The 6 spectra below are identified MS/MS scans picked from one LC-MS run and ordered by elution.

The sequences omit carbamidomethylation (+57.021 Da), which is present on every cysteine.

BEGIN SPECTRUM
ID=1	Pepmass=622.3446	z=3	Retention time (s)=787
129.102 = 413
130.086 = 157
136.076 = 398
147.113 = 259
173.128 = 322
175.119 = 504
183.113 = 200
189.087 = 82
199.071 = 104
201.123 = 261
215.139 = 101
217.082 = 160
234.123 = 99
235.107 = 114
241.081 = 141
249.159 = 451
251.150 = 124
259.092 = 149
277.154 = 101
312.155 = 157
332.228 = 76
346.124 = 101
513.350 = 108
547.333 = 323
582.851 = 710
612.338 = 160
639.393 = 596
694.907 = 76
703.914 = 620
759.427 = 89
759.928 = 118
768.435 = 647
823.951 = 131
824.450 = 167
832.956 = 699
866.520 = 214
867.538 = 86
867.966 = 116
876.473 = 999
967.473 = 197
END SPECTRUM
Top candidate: LSEEELAARPQQPLKR
Estimated confidence: firm, 99%
Competing matches: none in contention
Precursor error: -2.5 ppm
Peaks accounted for: 876.473 y15(2+), 582.851 y10(2+), 832.956 y14(2+), 768.435 y13(2+), 703.914 y12(2+), 639.393 y11(2+), 175.119 y1, 547.333 y9(2+), 173.128 a2, 201.123 b2, 866.520 y7, 183.113 b2-H2O, 824.450 y14-NH3(2+), 217.082 internal SE, 312.155 b3-H2O, 259.092 internal EE, 241.081 internal EE-H2O, 823.951 y14-H2O(2+), 759.928 y13-NH3(2+), 867.966 y15-NH3(2+), 513.350 y4, 199.071 internal SE-H2O, 346.124 internal SEE, 759.427 y13-H2O(2+), 189.087 internal SE-CO, 694.907 y12-H2O(2+)

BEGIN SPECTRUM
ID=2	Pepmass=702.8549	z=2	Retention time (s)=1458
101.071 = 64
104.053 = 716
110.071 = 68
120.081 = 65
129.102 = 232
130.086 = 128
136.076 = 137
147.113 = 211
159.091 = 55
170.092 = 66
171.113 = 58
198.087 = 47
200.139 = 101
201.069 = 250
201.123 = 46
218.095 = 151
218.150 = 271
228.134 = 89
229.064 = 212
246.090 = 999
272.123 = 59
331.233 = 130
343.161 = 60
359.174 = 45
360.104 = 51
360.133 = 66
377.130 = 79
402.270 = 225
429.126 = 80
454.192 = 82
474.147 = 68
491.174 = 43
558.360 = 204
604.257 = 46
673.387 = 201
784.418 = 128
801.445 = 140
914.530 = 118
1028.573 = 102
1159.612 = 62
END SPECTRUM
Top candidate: MNMNLQDGVALAK
Estimated confidence: firm, 99%
Competing matches: none in contention
Precursor error: +3.7 ppm
Peaks accounted for: 246.090 b2, 104.053 M immonium, 218.150 y2, 129.102 y1-H2O, 402.270 y4, 229.064 b2-NH3, 147.113 y1, 558.360 y6, 673.387 y7, 218.095 a2, 801.445 y8, 331.233 y3, 130.086 y1-NH3, 784.418 y8-NH3, 914.530 y9, 1028.573 y10, 200.139 y2-H2O, 228.134 internal NL, 377.130 b3, 474.147 b4-NH3, 360.133 internal NMN, 101.071 Q immonium, 1159.612 y11, 343.161 internal DGVA, 272.123 internal DGV, 171.113 internal VA, 360.104 b3-NH3, 201.123 y2-NH3, 604.257 b5, 359.174 internal MNL, 491.174 b4

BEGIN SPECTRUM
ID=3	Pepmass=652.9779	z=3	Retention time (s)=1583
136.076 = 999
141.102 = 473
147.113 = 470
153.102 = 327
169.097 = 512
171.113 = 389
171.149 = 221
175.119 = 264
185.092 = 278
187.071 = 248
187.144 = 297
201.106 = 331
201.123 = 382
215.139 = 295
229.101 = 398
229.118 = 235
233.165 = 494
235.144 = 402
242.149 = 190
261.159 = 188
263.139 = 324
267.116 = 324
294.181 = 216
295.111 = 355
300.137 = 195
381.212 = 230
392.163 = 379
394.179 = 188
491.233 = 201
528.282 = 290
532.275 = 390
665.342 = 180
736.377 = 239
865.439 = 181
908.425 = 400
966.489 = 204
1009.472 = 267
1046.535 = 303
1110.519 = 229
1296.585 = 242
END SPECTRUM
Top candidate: APMYVVGETTGDAHFSFK
Estimated confidence: firm, 99%
Competing matches: none in contention
Precursor error: +1.6 ppm
Peaks accounted for: 136.076 Y immonium, 169.097 b2, 141.102 a2, 147.113 y1, 908.425 y8, 392.163 internal PMY, 528.282 y4, 1009.472 y9, 1296.585 y12, 736.377 y6, 381.212 y3, 1110.519 y10, 294.181 y2, 491.233 internal PMYV, 300.137 b3, 394.179 internal MYV, 665.342 y5

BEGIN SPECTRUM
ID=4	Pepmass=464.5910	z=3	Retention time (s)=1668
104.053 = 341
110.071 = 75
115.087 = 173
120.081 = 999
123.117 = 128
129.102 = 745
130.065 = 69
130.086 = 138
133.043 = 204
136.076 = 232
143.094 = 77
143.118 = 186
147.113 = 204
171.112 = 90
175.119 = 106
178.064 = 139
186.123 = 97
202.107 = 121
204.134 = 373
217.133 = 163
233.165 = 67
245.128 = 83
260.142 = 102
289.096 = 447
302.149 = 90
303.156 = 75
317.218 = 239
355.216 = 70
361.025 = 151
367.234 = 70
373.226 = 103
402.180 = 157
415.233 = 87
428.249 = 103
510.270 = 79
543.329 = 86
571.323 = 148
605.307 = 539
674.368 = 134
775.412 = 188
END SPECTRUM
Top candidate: MKLPFGICQIGK
Estimated confidence: firm, 99%
Competing matches: none in contention
Precursor error: +3.4 ppm
Peaks accounted for: 120.081 F immonium, 129.102 y1-H2O, 605.307 y5, 289.096 internal CQ, 204.134 y2, 104.053 M immonium, 317.218 y3, 133.043 C(cam) immonium, 147.113 y1, 775.412 y7, 143.118 internal GI-CO, 217.133 internal PF-CO, 402.180 internal ICQ, 130.086 y1-NH3, 674.368 b6, 373.226 b3, 428.249 y4-NH3, 260.142 b2, 186.123 y2-H2O, 302.149 internal PFG, 171.112 internal GI, 415.233 internal LPFG, 245.128 internal PF, 510.270 y9(2+), 303.156 y5(2+), 355.216 b3-H2O

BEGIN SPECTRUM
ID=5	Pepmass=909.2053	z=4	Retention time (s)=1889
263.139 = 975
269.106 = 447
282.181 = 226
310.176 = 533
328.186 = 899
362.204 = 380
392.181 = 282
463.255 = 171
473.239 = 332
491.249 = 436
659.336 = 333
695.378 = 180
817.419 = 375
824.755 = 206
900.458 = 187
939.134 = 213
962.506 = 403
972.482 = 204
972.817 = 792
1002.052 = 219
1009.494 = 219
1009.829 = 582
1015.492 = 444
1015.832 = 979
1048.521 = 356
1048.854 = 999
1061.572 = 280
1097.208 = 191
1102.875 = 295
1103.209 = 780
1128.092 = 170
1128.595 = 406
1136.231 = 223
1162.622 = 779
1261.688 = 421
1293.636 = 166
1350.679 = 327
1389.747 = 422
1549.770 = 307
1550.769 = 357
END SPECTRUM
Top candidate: EVVYVETDLDTDHDGKSDLIQVTVFRPAETNK
Estimated confidence: good, 90%
Competing matches: none in contention
Precursor error: +2.1 ppm
Peaks accounted for: 1015.832 y27(3+)+i, 263.139 internal VY, 328.186 b3, 1103.209 y29(3+)+i, 1162.622 y10, 310.176 b3-H2O, 1015.492 y27(3+), 491.249 b4, 1389.747 y12, 1261.688 y11, 1128.595 y20(2+)+i, 962.506 y8, 362.204 y3, 1048.521 b9, 659.336 y6, 473.239 b4-H2O, 1102.875 y29(3+), 392.181 internal YVE, 1061.572 y9, 1002.052 y18(2+), 972.482 y26(3+), 900.458 y24(3+), 695.378 y12(2+), 463.255 a4, 1128.092 y20(2+), 1293.636 y23(2+)

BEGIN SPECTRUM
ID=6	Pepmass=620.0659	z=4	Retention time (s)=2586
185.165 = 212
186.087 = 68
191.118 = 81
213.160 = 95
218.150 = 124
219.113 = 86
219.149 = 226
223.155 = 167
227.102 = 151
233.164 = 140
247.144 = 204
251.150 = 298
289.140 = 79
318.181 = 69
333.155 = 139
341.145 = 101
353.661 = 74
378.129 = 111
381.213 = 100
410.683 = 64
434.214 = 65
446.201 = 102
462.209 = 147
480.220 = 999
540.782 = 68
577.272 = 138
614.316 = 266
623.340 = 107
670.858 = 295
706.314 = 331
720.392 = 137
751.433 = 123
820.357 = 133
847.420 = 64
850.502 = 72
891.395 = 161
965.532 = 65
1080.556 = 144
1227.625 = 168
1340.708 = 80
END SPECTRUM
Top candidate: HLGGDPENAFVIFDDVKEIYAK
Estimated confidence: firm, 99%
Competing matches: none in contention
Precursor error: +2.8 ppm
Peaks accounted for: 480.220 b5, 706.314 b7, 251.150 b2, 670.858 y11(2+), 614.316 y10(2+), 219.149 internal FV-CO, 185.165 internal VI-CO, 247.144 internal FV, 1227.625 y10, 223.155 a2, 891.395 b9, 227.102 internal PE, 462.209 b5-H2O, 1080.556 y9, 333.155 internal NAF, 577.272 b6, 720.392 y12(2+), 820.357 b8, 218.150 y2, 751.433 y6, 378.129 internal FDD, 623.340 y5, 446.201 b9(2+), 341.145 internal PEN, 381.213 y3, 213.160 internal VI, 219.113 internal AF, 191.118 internal AF-CO, 1340.708 y11, 289.140 b6(2+), 353.661 b7(2+), 850.502 y7, 318.181 internal AFV, 540.782 y9(2+), 186.087 internal NA, 965.532 y8, 410.683 b8(2+)

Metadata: The peptides come from proteins digested with trypsin. Fragmentation was carried out by HCD, with Q Exactive as the instrument.